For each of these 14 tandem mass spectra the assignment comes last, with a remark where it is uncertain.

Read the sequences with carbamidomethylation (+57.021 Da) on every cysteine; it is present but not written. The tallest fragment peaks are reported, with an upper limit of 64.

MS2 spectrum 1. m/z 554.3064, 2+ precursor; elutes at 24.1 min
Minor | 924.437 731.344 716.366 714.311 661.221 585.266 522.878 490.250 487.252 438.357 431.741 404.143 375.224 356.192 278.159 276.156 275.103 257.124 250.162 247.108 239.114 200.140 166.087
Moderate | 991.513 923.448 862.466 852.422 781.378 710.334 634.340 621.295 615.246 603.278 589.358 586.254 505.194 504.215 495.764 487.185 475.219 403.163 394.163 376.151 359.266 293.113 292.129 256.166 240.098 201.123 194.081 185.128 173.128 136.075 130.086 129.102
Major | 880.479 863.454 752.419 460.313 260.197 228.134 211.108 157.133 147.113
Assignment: VQQYETVIK
Confidence: near certain, 99%
Modified residues: none | Measured neutral mass: 1106.598 Da | Residues whose order the peaks leave open: V1-Q2
Explained peaks:
ion	m/z
b2	228.134
y7	880.479
y6	752.419
y7-NH3	863.454
b2-NH3	211.108
y1	147.113
y4	460.313
y2	260.197
y8-H2O 2+	495.764
y8-NH3	991.513
y1-H2O	129.102
y7-H2O	862.466
y1-NH3	130.086
y5	589.358
immonium Y	136.075
y3	359.266
internal YET-H2O	376.151
internal YET	394.163
internal YE	293.113
internal TV	201.123
internal QY	292.129
internal TV-CO	173.128
b3	356.192
a2	200.140
y7-H2O 2+	431.741
internal QQ	257.124
internal YE-H2O	275.103

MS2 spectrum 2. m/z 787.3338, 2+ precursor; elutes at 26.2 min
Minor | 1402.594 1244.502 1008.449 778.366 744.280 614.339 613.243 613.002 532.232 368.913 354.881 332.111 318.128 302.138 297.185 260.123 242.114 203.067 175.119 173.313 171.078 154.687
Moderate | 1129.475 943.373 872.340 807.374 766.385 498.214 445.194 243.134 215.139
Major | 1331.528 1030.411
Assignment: unassigned
Measured neutral mass: 1572.653 Da

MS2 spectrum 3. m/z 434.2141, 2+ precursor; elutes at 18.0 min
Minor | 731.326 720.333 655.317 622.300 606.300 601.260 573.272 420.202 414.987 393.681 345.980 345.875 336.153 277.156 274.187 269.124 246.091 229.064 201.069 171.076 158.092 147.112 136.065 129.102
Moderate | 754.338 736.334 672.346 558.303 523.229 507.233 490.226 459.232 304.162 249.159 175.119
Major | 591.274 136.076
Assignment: LYTGEER
Confidence: very likely, 85%
Lower-ranked matches: anything else - long shot, 15%
Modified residues: none | Measured neutral mass: 866.414 Da | Residues whose order the peaks leave open: G4-E5
Explained peaks:
ion	m/z
y5	591.274
immonium Y	136.076
a2	249.159
y6	754.338
y1	175.119
y6-H2O	736.334
y4	490.226
y2	304.162
b2	277.156
y1-NH3	158.092

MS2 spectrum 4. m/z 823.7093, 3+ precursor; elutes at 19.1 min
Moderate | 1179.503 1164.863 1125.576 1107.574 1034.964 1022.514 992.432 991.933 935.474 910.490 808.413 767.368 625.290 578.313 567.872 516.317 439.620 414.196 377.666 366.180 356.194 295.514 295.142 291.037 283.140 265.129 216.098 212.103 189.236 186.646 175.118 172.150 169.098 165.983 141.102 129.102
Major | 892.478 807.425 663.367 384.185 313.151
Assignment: unidentified
Measured neutral mass: 2468.106 Da

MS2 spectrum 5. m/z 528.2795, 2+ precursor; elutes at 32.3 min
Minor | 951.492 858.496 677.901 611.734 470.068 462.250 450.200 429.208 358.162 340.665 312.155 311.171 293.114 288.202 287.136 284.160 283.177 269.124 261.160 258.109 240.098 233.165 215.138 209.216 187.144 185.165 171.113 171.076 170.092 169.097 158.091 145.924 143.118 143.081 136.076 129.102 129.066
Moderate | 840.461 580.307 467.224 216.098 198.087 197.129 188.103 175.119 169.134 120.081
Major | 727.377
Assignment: NTIFIYER
Confidence: very likely, 95%
Modified residues: none | Measured neutral mass: 1054.544 Da | Residues whose order the peaks leave open: N1-T2, Y6-E7
Explained peaks:
ion	m/z
y5	727.377
y6	840.461
y4	580.307
a2	188.103
b2	216.098
y1	175.119
b2-H2O	198.087
y3	467.224
internal TI-H2O	197.129
immonium F	120.081
b3-H2O	311.171
y3-NH3	450.200
internal TI-CO	187.144
internal IF	261.160
internal IF-CO	233.165
internal YE	293.114
immonium Y	136.076
y2-NH3	287.136
b3-NH3	312.155
y7-H2O 2+	462.250
internal TI	215.138
y1-NH3	158.091

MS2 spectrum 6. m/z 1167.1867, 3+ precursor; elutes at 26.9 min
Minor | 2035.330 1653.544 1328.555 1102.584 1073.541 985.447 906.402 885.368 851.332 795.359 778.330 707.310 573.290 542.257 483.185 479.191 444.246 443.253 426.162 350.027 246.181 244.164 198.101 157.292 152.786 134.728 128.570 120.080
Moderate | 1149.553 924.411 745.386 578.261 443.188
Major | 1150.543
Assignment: no peptide assigned
Measured neutral mass: 3498.538 Da

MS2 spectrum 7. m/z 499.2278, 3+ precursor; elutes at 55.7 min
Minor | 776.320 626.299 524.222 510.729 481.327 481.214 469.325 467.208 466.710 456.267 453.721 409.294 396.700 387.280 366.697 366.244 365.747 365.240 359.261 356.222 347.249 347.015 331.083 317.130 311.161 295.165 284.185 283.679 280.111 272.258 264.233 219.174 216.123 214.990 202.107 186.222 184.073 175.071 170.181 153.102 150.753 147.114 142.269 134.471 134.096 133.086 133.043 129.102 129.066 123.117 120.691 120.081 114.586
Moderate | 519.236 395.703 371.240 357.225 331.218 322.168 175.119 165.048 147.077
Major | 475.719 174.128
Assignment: not identified
Measured neutral mass: 1494.662 Da

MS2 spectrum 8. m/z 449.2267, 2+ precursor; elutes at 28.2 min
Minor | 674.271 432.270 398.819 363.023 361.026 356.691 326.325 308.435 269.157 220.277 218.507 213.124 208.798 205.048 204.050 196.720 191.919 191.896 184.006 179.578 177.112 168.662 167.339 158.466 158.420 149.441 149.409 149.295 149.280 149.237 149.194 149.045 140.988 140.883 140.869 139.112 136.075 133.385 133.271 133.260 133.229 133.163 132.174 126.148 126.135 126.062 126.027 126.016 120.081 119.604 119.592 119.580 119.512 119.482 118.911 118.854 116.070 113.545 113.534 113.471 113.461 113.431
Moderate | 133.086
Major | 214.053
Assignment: not identified
Measured neutral mass: 896.439 Da

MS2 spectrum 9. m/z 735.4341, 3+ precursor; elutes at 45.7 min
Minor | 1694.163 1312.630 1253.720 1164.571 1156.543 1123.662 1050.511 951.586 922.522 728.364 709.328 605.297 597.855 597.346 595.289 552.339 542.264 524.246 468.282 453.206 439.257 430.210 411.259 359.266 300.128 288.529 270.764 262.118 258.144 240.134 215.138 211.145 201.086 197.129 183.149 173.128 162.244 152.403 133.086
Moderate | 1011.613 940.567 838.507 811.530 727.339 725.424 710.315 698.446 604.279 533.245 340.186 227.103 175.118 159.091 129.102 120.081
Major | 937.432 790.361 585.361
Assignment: KEPISIGLLGNAAEILPELVK
Confidence: near certain, 99%
Modified residues: none | Measured neutral mass: 2203.280 Da | Residues whose order the peaks leave open: K1-E2, P3-I4, S5-G7, G10-A12, P17-E18, L19-K21
Explained peaks:
ion	m/z
y5	585.361
y6	698.446
y9	1011.613
b8	838.507
y8	940.567
y7	811.530
internal EPI	340.186
y1-H2O	129.102
b7	725.424
internal PELV	439.257
b9	951.586
b2-H2O	240.134
y3	359.266
internal PISI	411.259
b4	468.282
b2	258.144
b12 2+	597.346
y12	1253.720

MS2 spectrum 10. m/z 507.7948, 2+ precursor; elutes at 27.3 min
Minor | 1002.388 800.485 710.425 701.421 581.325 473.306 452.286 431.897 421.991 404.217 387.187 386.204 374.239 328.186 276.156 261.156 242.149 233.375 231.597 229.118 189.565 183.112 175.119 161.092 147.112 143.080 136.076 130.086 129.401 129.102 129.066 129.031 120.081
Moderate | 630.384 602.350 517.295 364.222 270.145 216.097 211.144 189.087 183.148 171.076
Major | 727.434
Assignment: STVPLLQEK
Confidence: near certain, 99%
Modified residues: none | Measured neutral mass: 1013.575 Da | Residues whose order the peaks leave open: S1-T2
Explained peaks:
ion	m/z
y6	727.434
b2-H2O	171.076
y4	517.295
b2	189.087
b3-H2O	270.145
y6 2+	364.222
y5	630.384
internal PL	211.144
internal PL-CO	183.148
y1-H2O	129.102
internal PLLQ	452.286
y1	147.112
y3-H2O	386.204
a2	161.092
y1-NH3	130.086
y3-NH3	387.187
y3	404.217
internal LQ	242.149
y2	276.156

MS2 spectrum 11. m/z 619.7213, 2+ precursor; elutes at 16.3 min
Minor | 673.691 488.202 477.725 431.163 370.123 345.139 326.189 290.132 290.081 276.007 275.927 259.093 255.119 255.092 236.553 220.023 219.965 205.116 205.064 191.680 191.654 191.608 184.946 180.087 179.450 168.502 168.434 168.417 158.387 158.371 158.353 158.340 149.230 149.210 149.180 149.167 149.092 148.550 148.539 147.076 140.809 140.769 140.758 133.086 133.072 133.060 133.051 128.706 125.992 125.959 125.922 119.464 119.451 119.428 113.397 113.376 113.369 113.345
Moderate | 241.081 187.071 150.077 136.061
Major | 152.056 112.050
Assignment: unidentified
Measured neutral mass: 1237.428 Da

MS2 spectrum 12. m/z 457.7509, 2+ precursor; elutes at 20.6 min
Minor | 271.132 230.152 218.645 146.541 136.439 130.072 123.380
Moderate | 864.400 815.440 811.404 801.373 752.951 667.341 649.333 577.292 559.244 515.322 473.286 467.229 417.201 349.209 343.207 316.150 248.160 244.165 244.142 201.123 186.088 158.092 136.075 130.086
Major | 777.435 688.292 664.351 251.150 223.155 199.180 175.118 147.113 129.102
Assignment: HLSEVTTK
Confidence: very likely, 95%
Modified residues: none | Measured neutral mass: 913.487 Da | Residues whose order the peaks leave open: S3-E4
Explained peaks:
ion	m/z
b2	251.150
a2	223.155
y1	147.113
y1-H2O	129.102
y6	664.351
y7	777.435
y2	248.160
y1-NH3	130.086
b6-H2O	649.333
y3	349.209
internal LS	201.123
b4	467.229
b6	667.341
internal SEVT	417.201
internal SEV	316.150
y2-H2O	230.152

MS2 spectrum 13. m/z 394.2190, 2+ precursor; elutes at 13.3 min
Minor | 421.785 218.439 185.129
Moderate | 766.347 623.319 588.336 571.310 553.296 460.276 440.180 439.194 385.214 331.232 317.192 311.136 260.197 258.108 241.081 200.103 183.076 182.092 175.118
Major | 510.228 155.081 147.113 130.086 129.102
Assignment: QAQEAIK
Confidence: very likely, 95%
Modified residues: none | Measured neutral mass: 786.423 Da | Residues whose order the peaks leave open: Q1-A2
Explained peaks:
ion	m/z
y1	147.113
y1-NH3	130.086
b5-H2O	510.228
y1-H2O	129.102
b2-NH3	183.076
prec-H2O 2+	385.214
y5	588.336
y4	460.276
y2	260.197
b3-NH3	311.136
b2-H2O	182.092
y5-NH3	571.310
b4-H2O	439.194
y3	331.232
b2	200.103
b6-H2O	623.319
internal QE	258.108
b4-NH3	440.180
internal AI	185.129

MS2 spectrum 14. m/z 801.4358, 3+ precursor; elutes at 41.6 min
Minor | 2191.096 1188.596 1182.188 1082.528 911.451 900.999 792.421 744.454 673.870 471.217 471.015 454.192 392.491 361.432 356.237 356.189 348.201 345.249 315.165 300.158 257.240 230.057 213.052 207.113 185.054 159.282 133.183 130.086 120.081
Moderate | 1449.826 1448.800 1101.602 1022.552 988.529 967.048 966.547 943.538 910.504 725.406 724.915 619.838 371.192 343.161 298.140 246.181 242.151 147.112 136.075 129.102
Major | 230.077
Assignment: DNIQLEQLPLHIEDATGAVVVK
Confidence: near certain, 99%
Modified residues: none | Measured neutral mass: 2401.286 Da | Residues whose order the peaks leave open: D1-N2, L5-L8, P9-L10, E13-D14, A15-V19
Explained peaks:
ion	m/z
b2	230.077
y18 2+ isotope	967.048
y14	1448.800
y10	988.529
y1	147.112
y2	246.181
y1-H2O	129.102
y18 2+	966.547
internal QLE	371.192
b3	343.161
internal IQ	242.151
y14 2+	724.915
y11	1101.602
y12 2+	619.838
y17-H2O 2+	900.999
y8	744.454
a3	315.165
y3	345.249
internal PLH	348.201
b4-NH3	454.192
b4	471.217
y1-NH3	130.086
b2-NH3	213.052

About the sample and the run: Digestion was done with trypsin. Instrument: Q Exactive HF, HCD.